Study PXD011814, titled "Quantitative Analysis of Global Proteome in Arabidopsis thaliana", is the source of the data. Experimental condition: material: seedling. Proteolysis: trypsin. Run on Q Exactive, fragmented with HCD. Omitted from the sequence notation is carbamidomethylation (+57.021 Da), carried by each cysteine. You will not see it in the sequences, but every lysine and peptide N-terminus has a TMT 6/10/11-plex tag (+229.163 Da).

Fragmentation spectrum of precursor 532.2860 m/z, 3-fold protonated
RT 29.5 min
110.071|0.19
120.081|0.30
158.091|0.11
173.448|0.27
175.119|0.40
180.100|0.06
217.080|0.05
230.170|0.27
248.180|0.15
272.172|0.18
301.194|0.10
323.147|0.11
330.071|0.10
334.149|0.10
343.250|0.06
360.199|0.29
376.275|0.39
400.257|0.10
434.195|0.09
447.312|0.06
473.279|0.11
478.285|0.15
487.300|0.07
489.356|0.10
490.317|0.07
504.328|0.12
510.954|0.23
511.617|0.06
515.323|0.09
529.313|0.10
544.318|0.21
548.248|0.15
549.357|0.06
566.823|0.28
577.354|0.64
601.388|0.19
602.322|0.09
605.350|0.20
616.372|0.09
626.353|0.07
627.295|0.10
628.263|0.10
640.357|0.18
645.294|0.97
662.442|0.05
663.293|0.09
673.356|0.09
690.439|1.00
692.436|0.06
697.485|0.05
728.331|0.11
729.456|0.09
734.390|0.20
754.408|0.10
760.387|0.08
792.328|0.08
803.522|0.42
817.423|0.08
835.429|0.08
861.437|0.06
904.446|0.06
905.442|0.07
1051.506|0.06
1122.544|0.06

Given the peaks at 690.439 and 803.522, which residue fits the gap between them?
Gap: 113.083 | Match: leucine or isoleucine (L/I) | Residue mass: 113.084

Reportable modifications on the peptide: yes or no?
Yes, it is modified: oxidation on M6.

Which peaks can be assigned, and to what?
690.439 b4, 645.294 y6, 577.354 b3, 803.522 b5, 175.119 y1, 120.081 imm F, 230.170 cleaved tag, 510.954 precursor-64^3, 478.285 b2, 548.248 y5, 728.331 y7-64, 158.091 y1-17, 323.147 y6^2, 473.279 int. VLLM(ox), 628.263 y6-17, 434.195 y4, 792.328 y7, 549.357 a3, 662.442 a4

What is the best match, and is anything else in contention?
FTVLLM(ox)PNGSDR (confidence 99%)

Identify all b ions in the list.
b2, b3, b4 and b5.

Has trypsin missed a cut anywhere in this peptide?
No site was missed.